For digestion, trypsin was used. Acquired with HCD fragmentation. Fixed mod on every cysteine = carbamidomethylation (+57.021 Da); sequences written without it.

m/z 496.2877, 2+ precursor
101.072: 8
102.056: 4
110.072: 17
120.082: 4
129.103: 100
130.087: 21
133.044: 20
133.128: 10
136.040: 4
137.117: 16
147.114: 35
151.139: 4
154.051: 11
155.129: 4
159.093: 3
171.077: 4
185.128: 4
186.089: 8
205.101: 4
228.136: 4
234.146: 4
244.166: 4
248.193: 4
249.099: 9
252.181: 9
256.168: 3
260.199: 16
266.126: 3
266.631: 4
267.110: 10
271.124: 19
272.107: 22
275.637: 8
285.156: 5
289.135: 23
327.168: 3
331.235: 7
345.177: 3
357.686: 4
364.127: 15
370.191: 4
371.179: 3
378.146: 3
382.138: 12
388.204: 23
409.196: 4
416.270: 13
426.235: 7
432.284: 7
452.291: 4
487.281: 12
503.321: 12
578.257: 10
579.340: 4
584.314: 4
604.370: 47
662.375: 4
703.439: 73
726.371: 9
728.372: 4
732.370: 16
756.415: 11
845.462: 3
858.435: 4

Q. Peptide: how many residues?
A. Residues: 9.

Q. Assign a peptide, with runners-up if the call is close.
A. CKVTATALK (secure, 99%)

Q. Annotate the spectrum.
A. 129.103: y1-H2O, 130.087: y1-NH3, 133.044: a1, 147.114: y1, 185.128: internal AL, 260.199: y2, 271.124: b2-H2O, 272.107: b2-NH3, 289.135: b2, 331.235: y3, 345.177: internal TATA, 357.686: b7-H2O(2+), 370.191: b3-H2O, 371.179: b3-NH3, 388.204: b3, 416.270: y8(2+), 432.284: y4, 487.281: parent-H2O(2+), 503.321: y5, 604.370: y6, 703.439: y7, 732.370: b7, 845.462: b8

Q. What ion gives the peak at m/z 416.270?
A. The peak at m/z 416.270 is assigned to y8(2+), which represents the last 8 residues (KVTATALK), charge 2+.

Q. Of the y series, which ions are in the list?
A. y1, y2, y3, y4, y5, y6, y7 and y8.